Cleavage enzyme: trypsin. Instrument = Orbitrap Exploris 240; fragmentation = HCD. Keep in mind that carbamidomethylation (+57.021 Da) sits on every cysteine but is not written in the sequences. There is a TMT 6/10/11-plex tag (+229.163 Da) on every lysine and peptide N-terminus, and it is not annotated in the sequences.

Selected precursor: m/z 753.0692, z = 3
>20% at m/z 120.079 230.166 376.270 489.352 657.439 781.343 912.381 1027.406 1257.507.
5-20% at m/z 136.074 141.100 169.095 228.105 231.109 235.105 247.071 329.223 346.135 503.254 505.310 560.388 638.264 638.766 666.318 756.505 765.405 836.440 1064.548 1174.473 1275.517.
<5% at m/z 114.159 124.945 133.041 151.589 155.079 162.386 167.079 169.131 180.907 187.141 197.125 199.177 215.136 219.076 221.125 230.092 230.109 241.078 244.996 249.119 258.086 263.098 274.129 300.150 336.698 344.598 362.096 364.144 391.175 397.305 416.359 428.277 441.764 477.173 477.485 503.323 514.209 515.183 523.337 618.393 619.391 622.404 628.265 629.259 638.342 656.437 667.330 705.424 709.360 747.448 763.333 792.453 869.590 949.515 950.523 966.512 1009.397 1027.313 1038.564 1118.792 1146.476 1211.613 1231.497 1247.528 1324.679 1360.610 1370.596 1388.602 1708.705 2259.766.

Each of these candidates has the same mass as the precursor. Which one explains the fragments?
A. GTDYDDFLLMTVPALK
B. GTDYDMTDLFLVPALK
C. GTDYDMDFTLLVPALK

C: GTDYDMDFTLLVPALK.

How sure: very high
Peak annotations: y4 657.439, b7 1027.406, b5 781.343, immonium F 120.079, y1 376.270, b9-18 1257.507, y2 489.352, b6 912.381, tag ion 230.166, y3 560.388, b3 503.254, DFT-18 internal 346.135, b8 1174.473, b9 1275.517, b4 666.318, immonium Y 136.074, PA internal 169.095, y5 756.505, DM internal 247.071, FT-18 internal 231.109, DF-28 internal 235.105, y4^2 329.223, PA-28 internal 141.100, y6 869.590, a10 1360.610, b10-18 1370.596, FT-28 internal 221.125, DFT internal 364.144, VP internal 197.125, a9 1247.528, b7-18 1009.397, DM-28 internal 219.076, DMD internal 362.096, a8 1146.476, DF internal 263.098, b10 1388.602, b5-18 763.333, VP-28 internal 169.131, TL-28 internal 187.141, TL internal 215.136, FT internal 249.119
Likely also present: LCYVALDFEQEMATAASSSSLEK, 4+, precursor 752.87. Ions: y2 505.310, y3 618.393, y4 705.424, b4 765.405, y5 792.453, b5 836.440, y7 966.512, b7 1064.548, b8 1211.613